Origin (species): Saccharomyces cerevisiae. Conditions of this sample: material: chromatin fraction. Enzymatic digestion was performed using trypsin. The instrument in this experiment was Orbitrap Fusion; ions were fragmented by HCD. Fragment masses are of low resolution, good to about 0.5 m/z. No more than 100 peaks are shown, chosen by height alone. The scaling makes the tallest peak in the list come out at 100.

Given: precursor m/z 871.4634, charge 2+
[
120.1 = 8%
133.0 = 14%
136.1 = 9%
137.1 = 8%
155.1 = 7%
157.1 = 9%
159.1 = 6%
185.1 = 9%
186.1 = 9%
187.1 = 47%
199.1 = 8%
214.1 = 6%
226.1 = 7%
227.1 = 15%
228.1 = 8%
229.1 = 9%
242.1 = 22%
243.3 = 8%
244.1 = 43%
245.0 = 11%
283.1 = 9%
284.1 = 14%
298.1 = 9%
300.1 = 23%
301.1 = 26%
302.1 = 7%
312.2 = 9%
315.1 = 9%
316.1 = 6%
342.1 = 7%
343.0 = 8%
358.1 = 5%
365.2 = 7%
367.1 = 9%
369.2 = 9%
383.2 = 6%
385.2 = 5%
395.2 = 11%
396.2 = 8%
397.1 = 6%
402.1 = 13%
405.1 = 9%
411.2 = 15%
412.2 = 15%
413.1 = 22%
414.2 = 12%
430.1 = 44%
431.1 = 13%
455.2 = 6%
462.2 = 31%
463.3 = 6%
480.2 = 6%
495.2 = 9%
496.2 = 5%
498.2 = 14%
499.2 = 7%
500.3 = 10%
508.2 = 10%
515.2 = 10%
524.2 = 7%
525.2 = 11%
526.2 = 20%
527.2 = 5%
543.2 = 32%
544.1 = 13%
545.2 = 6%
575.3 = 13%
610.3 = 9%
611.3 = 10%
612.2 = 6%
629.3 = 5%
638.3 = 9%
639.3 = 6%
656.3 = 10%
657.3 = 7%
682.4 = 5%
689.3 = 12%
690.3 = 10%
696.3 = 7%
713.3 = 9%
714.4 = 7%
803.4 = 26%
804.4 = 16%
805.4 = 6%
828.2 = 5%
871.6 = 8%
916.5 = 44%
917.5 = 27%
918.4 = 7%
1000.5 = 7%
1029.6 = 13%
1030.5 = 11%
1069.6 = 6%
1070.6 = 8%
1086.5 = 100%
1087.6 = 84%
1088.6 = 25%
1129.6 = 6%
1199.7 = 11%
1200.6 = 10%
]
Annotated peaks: y1 at 155.1 | y2 at 242.1 | y3 at 405.1 | y4 at 462.2 | y5 at 575.3 | y6 at 689.3 | y7 at 803.4 | y8 at 916.5 | y9 at 1029.6 | y10 at 1086.5 | y11 at 1199.7 | b2 at 244.1 | b3 at 301.1 | b4 at 430.1 | b5 at 543.2 | b6 at 656.3 | b7 at 713.3 | y10-NH3 at 1069.6 | b2-H2O at 226.1 | b2-NH3 at 227.1 | b3-H2O at 283.1 | b3-NH3 at 284.1 | b4-NH3 at 413.1 | b5-H2O at 525.2 | b5-NH3 at 526.2 | b6-H2O at 638.3 | b7-NH3 at 696.3 | a4 at 402.1 | a5 or y9^2 at 515.2 | imm Y at 136.1 | b4 isotope at 431.1 | y4 isotope at 463.3 | b5-NH3 isotope at 527.2 | b5 isotope at 544.1 | y7 isotope at 804.4 | y8 isotope at 917.5 | y10 isotope at 1087.6 | y11 isotope at 1200.6
First choice: DQGELIGILNNLGYSK[Label:13C(6)15N(2)]
Confidence: 99%
Chemical formula: C70[13C]6H124N18[15N]2O26; Monoisotopic mass: 1740.9138 Da; Precursor error: -0.9 ppm; Share of listed intensity explained: 57%; Measured neutral mass: 1740.912 Da